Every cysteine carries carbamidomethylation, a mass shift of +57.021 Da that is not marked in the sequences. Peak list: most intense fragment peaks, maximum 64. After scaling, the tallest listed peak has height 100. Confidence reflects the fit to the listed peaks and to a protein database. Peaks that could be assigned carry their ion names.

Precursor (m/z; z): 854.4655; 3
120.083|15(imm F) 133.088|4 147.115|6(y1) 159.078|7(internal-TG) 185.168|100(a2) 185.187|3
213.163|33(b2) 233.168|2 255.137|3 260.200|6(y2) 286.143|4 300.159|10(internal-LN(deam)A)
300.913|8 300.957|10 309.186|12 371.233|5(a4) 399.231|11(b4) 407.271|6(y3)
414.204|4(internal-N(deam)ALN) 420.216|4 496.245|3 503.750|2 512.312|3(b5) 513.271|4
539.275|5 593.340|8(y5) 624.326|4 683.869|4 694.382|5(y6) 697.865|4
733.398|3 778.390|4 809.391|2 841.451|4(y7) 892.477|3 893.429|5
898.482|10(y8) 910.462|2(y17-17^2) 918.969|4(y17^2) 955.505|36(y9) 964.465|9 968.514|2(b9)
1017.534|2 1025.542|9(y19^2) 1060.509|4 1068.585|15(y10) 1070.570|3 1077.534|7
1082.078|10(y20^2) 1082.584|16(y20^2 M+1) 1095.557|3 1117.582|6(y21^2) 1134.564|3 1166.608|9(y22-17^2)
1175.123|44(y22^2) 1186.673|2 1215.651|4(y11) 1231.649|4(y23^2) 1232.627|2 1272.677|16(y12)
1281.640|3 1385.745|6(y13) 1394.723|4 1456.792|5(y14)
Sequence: VLN(deam)ALNVENHALGFLGGFTGEFIK (firm, 98%)
Elemental formula: C119H181N29O34; Calculated mass: 2560.3326 Da; Precursor error: +16.4 ppm; Bond coverage: 20 of 23; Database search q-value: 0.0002; Neutral mass: 2560.375 Da

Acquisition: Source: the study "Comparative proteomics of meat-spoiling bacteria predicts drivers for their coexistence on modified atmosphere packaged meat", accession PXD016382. Sample conditions: material: bacterial cells; medium: meat simulation medium; time: exponential growth phase. Protein digestion was performed with trypsin. For these measurements the instrument was Q Exactive HF-X and fragmentation was done by HCD.